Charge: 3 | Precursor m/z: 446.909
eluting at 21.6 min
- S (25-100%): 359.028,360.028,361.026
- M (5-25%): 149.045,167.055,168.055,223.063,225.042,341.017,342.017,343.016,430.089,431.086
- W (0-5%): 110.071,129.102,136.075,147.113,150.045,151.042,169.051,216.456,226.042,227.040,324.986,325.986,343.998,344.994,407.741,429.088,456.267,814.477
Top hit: NQNAPPATRIEK - very likely, 90%
Formula: C56H95N19O19
Explained intensity: 3%
Bonds covered: 3 of 11
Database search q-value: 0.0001
Protein: Myotubularin-related protein 13 (Sbf2, E9PXF8)
Protein positions: 512-523
Measured neutral mass: 1337.705 Da
Assignments: {"y1-H2O": 129.10, "y1": 147.11, "y7++": 407.74, "y8++": 456.27, "y7": 814.48}

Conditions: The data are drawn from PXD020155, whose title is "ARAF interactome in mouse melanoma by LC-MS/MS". Sample from Mus musculus. Recorded for this sample: strain: NRAS-mutated mouse melanoma cells; material: cultured melanoma cells; medium: HAM F-12 with 10% fetal bovine serum; extract: anti-ARAF immunoprecipitation, on-bead tryptic digest. Proteins were subjected to digestion with trypsin. Fragmentation by HCD; spectra measured on Q Exactive HF-X.